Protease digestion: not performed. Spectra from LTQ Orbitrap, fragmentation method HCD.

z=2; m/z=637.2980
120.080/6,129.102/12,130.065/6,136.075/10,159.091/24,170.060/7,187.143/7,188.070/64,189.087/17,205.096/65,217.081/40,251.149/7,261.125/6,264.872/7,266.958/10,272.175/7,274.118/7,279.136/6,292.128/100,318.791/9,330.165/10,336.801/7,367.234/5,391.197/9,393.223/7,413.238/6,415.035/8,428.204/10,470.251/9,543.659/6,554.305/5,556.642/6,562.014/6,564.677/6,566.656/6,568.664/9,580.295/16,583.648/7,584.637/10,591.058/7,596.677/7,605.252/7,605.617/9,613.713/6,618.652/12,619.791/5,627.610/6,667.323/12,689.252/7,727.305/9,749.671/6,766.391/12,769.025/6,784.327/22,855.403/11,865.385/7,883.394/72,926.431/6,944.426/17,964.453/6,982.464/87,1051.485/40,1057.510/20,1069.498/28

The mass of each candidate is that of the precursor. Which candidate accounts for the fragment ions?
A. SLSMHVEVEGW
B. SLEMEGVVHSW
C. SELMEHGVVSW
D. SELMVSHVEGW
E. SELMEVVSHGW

Candidate C: SELMEHGVVSW.

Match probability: 0.99
Explained peaks: 292.128 y2 | 982.464 b9 | 883.394 b8 | 205.096 y1 | 1051.485 b10-H2O | 217.081 b2 | 1069.498 b10 | 159.091 imm W | 784.327 b7 | 1057.510 y9 | 189.087 a2 | 944.426 y8 | 855.403 a8 | 330.165 b3 | 727.305 b6 | 391.197 y3 | 865.385 b8-H2O | 393.223 internal HGVV | 274.118 y2-H2O | 964.453 b9-H2O